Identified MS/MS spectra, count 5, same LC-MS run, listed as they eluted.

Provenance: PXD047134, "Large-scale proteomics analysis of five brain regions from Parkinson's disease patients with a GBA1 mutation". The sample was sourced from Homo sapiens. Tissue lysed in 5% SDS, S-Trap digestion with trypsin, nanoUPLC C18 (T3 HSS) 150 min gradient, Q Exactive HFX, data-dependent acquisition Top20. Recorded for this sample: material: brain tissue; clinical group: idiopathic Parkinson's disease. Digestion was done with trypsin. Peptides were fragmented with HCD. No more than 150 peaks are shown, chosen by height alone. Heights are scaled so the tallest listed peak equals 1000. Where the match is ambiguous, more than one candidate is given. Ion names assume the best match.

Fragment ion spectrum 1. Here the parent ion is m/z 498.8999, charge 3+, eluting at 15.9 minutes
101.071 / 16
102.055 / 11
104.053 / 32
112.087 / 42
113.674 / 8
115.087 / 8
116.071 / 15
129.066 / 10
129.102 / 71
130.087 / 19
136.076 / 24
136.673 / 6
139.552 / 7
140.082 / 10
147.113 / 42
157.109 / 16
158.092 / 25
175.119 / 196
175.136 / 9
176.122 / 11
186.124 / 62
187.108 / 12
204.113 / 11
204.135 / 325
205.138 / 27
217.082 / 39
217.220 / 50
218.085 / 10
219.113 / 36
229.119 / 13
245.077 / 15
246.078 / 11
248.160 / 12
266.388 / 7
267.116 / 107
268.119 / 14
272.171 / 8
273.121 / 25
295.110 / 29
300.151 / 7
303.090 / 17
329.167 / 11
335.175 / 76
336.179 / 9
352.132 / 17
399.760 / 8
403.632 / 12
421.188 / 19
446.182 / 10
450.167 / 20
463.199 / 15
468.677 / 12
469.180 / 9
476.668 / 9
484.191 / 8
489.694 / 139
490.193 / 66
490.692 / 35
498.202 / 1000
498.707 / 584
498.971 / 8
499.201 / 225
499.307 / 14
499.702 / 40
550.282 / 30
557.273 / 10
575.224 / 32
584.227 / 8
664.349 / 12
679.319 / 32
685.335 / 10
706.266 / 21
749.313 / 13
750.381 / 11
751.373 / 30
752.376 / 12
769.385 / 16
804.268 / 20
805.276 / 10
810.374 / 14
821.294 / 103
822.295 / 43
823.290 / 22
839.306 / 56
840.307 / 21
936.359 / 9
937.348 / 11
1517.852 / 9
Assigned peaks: 147.113 [y1], 248.160 [y2], 550.282 [y5], 679.319 [y6], 810.374 [y7], 186.124 [b2], 557.273 [b5], 685.335 [b7], 129.102 [y1-H2O], 130.087 [y1-NH3], 116.071 [y2-NH3^2], 101.071 [Imm-Q], 102.055 [Imm-E], 104.053 [Imm-M]
Match: GKQQDGAMESSQTK [highly likely, 90%]
Mods: none | Matched intensity: 9% | Order taken from the database: G1-K2, Q3-D5, G6-A7, S10-Q12

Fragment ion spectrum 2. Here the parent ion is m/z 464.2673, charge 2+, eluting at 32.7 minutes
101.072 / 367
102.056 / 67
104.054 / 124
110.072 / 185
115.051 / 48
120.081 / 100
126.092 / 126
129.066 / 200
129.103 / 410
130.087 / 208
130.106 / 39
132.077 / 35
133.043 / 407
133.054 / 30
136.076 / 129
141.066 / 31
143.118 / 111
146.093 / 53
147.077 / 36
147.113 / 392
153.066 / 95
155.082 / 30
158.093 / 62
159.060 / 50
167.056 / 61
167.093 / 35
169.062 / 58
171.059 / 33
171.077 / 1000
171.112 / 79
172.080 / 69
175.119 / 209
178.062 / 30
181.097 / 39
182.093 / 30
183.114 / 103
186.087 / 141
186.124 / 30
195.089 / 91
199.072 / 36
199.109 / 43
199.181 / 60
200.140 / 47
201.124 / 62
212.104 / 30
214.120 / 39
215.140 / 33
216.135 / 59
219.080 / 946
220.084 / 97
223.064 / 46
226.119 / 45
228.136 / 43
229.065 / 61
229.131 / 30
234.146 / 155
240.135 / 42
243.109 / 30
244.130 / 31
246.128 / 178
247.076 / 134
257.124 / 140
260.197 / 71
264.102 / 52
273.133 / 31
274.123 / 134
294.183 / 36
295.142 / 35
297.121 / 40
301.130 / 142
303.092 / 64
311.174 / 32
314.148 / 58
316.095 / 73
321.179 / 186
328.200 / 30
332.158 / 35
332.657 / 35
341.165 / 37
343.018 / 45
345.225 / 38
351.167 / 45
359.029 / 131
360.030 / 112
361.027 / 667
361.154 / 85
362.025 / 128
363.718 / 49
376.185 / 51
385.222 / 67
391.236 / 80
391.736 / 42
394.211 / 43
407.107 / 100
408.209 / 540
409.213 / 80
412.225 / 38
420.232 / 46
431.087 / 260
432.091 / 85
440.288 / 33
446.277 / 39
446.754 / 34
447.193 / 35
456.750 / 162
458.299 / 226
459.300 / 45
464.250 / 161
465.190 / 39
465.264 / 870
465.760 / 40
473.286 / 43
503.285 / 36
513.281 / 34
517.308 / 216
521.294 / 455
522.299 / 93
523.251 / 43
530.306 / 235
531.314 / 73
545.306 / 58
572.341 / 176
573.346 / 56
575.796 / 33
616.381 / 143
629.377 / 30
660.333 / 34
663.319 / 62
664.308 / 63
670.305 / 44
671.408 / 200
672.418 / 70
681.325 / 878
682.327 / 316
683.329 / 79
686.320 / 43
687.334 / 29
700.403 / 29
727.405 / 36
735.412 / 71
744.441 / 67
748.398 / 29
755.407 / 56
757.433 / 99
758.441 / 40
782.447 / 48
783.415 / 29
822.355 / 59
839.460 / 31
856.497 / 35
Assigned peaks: 147.113 [y1], 260.197 [y2], 458.299 [y4], 572.341 [y5], 671.408 [y6], 856.497 [y8], 129.066 [b2], 257.124 [b3], 129.103 [y1-H2O], 130.087 [y1-NH3], 440.288 [y4-H2O], 782.447 [y7-NH3], 391.236 [y7-H2O^2], 839.460 [y8-NH3], 420.232 [y8-NH3^2], 101.072 [a2], 229.131 [a3], 130.106 [y1-H2O iso1], 391.736 [y7-H2O^2 iso1], 459.300 [y4 iso1], 573.346 [y5 iso1]
Match: AGQVNPTIK [almost certain, 99%]
Mods: none | Matched intensity: 17% | Order taken from the database: P6-T7
Apparently also in the isolation window: ANQVATGIR, 2+, precursor 465.26. Ions: 175.119 [y1], 186.087 [b2], 314.148 [b3], 345.225 [y3], 517.308 [y5], 616.381 [y6], 744.441 [y7], 755.407 [b8]

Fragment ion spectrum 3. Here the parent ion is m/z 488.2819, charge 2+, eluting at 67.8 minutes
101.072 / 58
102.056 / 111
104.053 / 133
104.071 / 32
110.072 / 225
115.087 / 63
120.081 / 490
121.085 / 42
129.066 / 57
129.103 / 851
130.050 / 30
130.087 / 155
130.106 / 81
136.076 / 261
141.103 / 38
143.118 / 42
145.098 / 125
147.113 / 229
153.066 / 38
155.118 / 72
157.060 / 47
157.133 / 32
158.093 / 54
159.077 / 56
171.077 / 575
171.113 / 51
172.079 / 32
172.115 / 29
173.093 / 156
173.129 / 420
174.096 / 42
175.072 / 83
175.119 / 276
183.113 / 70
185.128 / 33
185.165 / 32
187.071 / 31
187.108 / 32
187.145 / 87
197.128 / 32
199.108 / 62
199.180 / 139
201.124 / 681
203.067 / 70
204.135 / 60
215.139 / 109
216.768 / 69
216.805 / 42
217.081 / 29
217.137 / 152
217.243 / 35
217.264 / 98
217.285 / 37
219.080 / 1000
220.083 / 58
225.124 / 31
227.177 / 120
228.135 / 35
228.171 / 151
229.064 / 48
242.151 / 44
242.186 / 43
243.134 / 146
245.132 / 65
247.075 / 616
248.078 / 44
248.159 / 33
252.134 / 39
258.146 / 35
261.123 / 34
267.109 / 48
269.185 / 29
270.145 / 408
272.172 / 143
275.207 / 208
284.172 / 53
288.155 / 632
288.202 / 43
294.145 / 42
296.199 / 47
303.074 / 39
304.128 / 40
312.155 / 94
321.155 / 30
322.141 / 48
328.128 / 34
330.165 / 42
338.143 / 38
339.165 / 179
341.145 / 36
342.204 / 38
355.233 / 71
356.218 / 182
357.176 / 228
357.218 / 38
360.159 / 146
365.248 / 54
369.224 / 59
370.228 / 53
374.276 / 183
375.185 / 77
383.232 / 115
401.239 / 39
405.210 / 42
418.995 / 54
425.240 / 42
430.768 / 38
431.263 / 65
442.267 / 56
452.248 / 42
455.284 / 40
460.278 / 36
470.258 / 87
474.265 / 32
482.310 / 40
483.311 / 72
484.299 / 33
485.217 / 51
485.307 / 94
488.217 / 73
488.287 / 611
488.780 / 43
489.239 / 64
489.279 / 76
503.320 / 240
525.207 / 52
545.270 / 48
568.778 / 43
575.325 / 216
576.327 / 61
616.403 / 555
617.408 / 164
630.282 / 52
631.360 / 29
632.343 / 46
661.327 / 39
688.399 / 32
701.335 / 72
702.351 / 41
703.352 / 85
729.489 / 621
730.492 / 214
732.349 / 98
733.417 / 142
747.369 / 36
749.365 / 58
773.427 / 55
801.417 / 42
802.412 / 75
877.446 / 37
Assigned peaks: 147.113 [y1], 275.207 [y2], 374.276 [y3], 503.320 [y4], 616.403 [y5], 729.489 [y6], 365.248 [y6^2], 430.768 [y7^2], 247.075 [b2], 360.159 [b3], 129.103 [y1-H2O], 130.087 [y1-NH3], 485.307 [y4-H2O], 229.064 [b2-H2O], 219.080 [a2], 342.204 [int(LEV)], 356.218 [int(LLE)], 455.284 [int(LLEV)], 102.056 [Imm-E], 104.053 [Imm-M], 130.106 [y1-H2O iso1], 220.083 [a2 iso1], 248.078 [b2 iso1], 357.218 [int(LLE) iso1], 617.408 [y5 iso1], 730.492 [y6 iso1]
Match: DMLLEVKK [almost certain, 99%]
Mods: none | Matched intensity: 35% | Order taken from the database: none

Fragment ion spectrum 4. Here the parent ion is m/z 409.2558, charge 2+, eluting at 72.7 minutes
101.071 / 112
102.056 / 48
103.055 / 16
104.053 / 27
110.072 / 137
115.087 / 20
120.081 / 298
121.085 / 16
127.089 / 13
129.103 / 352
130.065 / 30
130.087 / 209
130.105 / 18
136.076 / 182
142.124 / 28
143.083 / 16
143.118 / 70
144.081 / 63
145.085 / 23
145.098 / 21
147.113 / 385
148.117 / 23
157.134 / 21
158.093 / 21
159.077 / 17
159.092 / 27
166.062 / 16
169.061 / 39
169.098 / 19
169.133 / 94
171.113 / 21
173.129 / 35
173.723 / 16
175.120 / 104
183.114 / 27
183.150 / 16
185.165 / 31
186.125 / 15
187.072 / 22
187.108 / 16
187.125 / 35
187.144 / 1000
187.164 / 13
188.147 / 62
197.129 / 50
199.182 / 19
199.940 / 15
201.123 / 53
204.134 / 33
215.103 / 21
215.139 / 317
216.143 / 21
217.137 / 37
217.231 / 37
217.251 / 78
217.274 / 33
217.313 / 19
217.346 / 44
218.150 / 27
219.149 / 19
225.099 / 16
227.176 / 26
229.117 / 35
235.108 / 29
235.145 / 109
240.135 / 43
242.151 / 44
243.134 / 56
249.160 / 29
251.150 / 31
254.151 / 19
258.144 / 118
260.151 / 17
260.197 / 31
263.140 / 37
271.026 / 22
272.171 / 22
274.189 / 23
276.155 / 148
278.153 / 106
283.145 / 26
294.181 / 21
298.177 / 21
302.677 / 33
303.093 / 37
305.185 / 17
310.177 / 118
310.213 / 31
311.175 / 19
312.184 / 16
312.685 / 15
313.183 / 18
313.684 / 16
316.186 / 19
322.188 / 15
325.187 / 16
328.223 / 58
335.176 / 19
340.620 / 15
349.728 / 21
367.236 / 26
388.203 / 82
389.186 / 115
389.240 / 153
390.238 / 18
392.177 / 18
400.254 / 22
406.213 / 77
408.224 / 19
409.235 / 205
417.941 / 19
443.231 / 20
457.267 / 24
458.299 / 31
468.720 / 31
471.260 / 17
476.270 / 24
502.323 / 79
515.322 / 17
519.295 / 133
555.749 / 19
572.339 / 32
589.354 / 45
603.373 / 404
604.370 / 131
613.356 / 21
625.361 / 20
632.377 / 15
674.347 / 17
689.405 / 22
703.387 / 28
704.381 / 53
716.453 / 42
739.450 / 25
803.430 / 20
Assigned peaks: 147.113 [y1], 276.155 [y2], 389.240 [y3], 502.323 [y4], 603.373 [y5], 716.453 [y6], 215.139 [b2], 316.186 [b3], 129.103 [y1-H2O], 130.087 [y1-NH3], 258.144 [y2-H2O], 349.728 [y6-H2O^2], 197.129 [b2-H2O], 298.177 [b3-H2O], 187.144 [a2], 400.254 [parent-H2O^2], 199.182 [int(LI-CO)], 227.176 [int(LI)], 243.134 [int(IE)], 310.213 [int(LTL-H2O)], 328.223 [int(LTL)], 457.267 [int(TLIE)], 102.056 [Imm-E], 130.105 [y1-H2O iso1], 148.117 [y1 iso1], 188.147 [a2 iso1], 216.143 [b2 iso1]
Match: TLTLIEK [almost certain, 99%]
Mods: none | Matched intensity: 46% | Order taken from the database: none
Apparently also in the isolation window: EGLLQMK, 2+, precursor 409.73. Ions: 187.072 [b2], 278.153 [y2], 406.213 [y3], 519.295 [y4], 632.377 [y5], 689.405 [y6]

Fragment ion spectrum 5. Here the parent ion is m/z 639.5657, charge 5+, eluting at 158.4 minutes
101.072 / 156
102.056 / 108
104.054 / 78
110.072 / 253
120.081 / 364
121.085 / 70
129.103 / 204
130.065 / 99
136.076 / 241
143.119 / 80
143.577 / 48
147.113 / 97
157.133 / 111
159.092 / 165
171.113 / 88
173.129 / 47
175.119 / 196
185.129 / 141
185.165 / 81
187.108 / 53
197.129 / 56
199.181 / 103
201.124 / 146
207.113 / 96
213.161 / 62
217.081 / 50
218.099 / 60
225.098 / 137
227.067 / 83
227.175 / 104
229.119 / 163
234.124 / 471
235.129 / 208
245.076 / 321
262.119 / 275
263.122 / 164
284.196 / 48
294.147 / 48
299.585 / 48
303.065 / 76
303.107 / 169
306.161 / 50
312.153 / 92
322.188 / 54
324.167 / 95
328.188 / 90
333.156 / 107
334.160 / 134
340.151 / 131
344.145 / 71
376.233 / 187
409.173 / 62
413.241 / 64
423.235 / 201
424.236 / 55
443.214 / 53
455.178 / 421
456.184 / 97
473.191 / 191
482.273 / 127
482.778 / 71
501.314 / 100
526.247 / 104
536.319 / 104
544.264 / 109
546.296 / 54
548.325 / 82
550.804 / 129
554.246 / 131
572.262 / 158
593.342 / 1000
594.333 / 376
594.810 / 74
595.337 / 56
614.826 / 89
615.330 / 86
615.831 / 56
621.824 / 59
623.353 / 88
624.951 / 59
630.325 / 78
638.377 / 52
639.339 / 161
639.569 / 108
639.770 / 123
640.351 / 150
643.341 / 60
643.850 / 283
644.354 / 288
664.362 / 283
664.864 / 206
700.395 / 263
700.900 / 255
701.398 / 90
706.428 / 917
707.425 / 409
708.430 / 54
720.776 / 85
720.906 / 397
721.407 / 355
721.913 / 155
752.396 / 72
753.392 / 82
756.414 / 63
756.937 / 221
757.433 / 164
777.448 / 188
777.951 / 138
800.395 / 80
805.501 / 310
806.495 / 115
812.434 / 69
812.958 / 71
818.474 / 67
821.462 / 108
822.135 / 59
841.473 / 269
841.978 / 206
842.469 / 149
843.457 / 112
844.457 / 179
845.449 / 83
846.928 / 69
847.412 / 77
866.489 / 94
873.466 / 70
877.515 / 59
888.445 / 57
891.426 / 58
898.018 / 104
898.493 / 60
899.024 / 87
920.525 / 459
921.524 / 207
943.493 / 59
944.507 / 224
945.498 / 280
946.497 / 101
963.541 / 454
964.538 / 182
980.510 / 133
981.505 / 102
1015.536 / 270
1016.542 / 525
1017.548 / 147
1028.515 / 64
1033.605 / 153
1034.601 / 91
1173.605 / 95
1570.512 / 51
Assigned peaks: 175.119 [y1], 501.314 [y4], 376.233 [y6^2], 866.489 [y7], 963.541 [y8], 482.273 [y8^2], 550.804 [y9^2], 643.850 [y11^2], 700.395 [y12^2], 756.937 [y13^2], 877.515 [y15^2], 821.462 [y22^3], 548.325 [b5], 614.826 [b12^2], 664.362 [b13^2], 720.906 [b14^2], 777.448 [b15^2], 841.473 [b16^2], 898.018 [b17^2], 898.493 [b25^3], 1016.542 [b10-H2O], 171.113 [a2], 284.196 [a3], 639.569 [parent^5], 324.167 [int(VSH)], 101.072 [Imm-Q], 110.072 [Imm-H], 482.778 [y8^2 iso1], 615.330 [b12^2 iso1], 615.831 [b12^2 iso2], 639.770 [parent^5 iso1], 644.354 [y11^2 iso1], 664.864 [b13^2 iso1], 700.900 [y12^2 iso1], 701.398 [y12^2 iso2], 721.407 [b14^2 iso1], 721.913 [b14^2 iso2], 757.433 [y13^2 iso1], 777.951 [b15^2 iso1], 841.978 [b16^2 iso1], 964.538 [y8 iso1], 1017.548 [b10-H2O iso1]
Match: TPIHVAISSQHGVIIQLLVSHPDIHLNVR [almost certain, 99%]
Mods: none | Matched intensity: 33% | Order taken from the database: T1-V5, A6-I7, S8-G12, V19-S20, I24-H25, L26-V28